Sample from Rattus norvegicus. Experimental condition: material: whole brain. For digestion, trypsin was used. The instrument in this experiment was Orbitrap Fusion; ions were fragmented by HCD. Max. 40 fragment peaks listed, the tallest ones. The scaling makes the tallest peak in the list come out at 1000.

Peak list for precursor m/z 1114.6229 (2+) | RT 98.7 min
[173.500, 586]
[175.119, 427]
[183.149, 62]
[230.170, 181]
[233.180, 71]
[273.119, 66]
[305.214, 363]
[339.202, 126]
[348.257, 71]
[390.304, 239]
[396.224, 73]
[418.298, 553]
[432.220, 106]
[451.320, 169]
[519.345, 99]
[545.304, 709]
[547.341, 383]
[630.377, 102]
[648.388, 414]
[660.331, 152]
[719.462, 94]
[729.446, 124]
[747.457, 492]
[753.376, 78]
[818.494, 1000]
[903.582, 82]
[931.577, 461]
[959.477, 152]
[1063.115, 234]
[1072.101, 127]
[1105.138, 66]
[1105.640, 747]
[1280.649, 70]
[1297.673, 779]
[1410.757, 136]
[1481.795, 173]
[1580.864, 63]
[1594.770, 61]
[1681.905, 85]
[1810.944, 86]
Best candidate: [TMTpro]-LETVALPLQGLEDLAADR (near certain, 99%)
Molecular formula: C92[13C]7H167N23[15N]2O32; Theoretical neutral mass: 2227.2385 Da; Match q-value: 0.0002; Protein match: Microtubule-actin cross-linking factor 1 (Macf1, D3ZHV2); Residues: 2705-2722
Annotation:
[173.500, 586] [n/a]
[175.119, 427] [y1]
[183.149, 62] [n/a]
[230.170, 181] [n/a]
[233.180, 71] [n/a]
[273.119, 66] [y2-NH3]
[305.214, 363] [cleaved tag]
[339.202, 126] [internal PLQ]
[348.257, 71] [n/a]
[390.304, 239] [a1]
[396.224, 73] [internal PLQG]
[418.298, 553] [b1]
[432.220, 106] [y4]
[451.320, 169] [n/a]
[519.345, 99] [a2]
[545.304, 709] [y5]
[547.341, 383] [b2]
[630.377, 102] [b3-H2O]
[648.388, 414] [b3]
[660.331, 152] [y6]
[719.462, 94] [a4]
[729.446, 124] [b4-H2O]
[747.457, 492] [b4]
[753.376, 78] [n/a]
[818.494, 1000] [b5]
[903.582, 82] [a6]
[931.577, 461] [b6]
[959.477, 152] [y9]
[1063.115, 234] [n/a]
[1072.101, 127] [n/a]
[1105.138, 66] [n/a]
[1105.640, 747] [n/a]
[1280.649, 70] [y12-NH3]
[1297.673, 779] [y12]
[1410.757, 136] [y13]
[1481.795, 173] [y14]
[1580.864, 63] [y15]
[1594.770, 61] [n/a]
[1681.905, 85] [y16]
[1810.944, 86] [y17]